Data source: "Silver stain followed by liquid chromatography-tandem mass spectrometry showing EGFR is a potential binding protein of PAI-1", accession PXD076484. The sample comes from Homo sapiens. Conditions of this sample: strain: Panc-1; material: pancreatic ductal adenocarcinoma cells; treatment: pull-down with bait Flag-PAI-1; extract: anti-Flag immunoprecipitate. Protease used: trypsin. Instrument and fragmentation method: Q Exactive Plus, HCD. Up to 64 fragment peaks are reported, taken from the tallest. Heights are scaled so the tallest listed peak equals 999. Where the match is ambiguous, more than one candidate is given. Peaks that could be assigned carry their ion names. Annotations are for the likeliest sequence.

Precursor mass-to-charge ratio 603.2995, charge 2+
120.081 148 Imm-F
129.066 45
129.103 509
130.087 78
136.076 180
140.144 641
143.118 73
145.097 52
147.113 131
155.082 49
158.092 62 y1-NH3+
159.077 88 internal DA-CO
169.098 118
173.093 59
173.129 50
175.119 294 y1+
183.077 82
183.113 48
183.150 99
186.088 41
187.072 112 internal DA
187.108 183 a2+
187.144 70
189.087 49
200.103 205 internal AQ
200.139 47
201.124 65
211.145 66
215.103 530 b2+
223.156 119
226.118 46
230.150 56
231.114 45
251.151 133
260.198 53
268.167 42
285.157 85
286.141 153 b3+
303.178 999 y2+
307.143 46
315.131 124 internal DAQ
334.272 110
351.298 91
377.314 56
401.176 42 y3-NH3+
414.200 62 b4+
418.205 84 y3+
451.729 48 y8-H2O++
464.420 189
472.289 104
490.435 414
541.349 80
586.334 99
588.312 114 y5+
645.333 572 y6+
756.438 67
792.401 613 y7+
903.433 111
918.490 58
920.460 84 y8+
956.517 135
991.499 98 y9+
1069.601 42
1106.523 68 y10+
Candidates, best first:
* VDAQFGGIDQR [confident]
Mods: none; Monoisotopic mass: 1204.5836 Da; Mass error: +0.7 ppm; Matched intensity: 50%; Backbone bonds with an ion: 9 of 10; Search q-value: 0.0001; Residues whose order the peaks leave open: G7-I8